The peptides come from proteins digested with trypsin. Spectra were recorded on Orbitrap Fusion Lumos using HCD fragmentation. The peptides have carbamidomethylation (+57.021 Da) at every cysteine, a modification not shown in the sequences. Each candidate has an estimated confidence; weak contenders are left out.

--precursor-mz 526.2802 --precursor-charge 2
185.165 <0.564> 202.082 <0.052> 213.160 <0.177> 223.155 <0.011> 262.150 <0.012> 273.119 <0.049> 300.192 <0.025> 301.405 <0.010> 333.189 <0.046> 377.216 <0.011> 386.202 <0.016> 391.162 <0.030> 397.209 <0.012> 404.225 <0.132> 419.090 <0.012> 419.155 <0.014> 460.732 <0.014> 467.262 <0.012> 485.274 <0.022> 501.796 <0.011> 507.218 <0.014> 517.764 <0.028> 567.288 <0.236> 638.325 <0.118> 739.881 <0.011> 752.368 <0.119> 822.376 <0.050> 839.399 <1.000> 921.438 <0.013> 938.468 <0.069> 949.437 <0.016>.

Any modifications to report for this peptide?
None to report.

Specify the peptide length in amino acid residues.
10 residues long.

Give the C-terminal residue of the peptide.
Arginine, i.e. R.

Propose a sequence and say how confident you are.
LVSNAYAASR [near certain, 99%]

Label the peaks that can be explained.
- 185.165: a2
- 202.082: internal-SN
- 213.160: b2
- 262.150: y2
- 273.119: internal-SNA
- 300.192: b3
- 333.189: y3
- 397.209: b4-NH3
- 404.225: y4
- 460.732: y9-H2O++
- 467.262: b5-H2O
- 485.274: b5
- 517.764: prec-NH3++
- 567.288: y5
- 638.325: y6
- 752.368: y7
- 822.376: y8-NH3
- 839.399: y8
- 921.438: y9-NH3
- 938.468: y9

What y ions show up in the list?
y2, y3, y4, y5, y6, y7, y8 and y9.

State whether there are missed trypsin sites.
None were missed.